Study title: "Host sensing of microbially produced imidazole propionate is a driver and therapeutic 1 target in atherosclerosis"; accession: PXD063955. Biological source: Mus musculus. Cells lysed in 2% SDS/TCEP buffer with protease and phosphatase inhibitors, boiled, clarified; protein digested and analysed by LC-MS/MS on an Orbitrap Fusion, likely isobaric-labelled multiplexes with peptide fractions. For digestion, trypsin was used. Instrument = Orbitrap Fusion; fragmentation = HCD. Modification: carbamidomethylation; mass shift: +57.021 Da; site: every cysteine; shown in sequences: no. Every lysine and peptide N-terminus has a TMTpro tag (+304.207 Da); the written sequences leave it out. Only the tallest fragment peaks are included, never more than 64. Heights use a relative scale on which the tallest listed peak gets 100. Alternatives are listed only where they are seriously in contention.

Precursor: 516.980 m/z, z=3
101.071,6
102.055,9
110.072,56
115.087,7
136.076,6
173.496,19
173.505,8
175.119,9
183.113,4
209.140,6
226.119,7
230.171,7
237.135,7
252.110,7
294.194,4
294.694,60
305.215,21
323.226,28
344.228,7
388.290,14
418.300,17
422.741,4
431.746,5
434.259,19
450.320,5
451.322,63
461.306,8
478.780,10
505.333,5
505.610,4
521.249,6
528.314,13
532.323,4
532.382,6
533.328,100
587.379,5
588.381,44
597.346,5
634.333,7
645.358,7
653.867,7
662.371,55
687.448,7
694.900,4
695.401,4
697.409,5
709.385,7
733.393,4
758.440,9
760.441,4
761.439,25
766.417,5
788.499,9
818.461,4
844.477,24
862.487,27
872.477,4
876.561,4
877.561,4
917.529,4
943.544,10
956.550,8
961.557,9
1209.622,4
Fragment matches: 451.322 [y1 +K], 588.381 [y2 +H], 294.694 [y2²⁺], 687.448 [y3 +V], 344.228 [y3²⁺], 788.499 [y4 +T], 434.259 [b1 +Q(deam)], 533.328 [b2 +V], 662.371 [b3 +E], 761.439 [b4 +V], 862.487 [b5 +T], 961.557 [b6 +V], 844.477 [b5-H2O], 943.544 [b6-H2O], 505.333 [a2], 209.140 [int VH-CO], 237.135 [int VH], 102.055 [imm E], 110.072 [imm H], 305.215 [whole tag]
Call: Q(deam)VEVTVHK, 99%
Formula: C57[13C]14H119N13[15N]4O20; Bond coverage: 7 of 7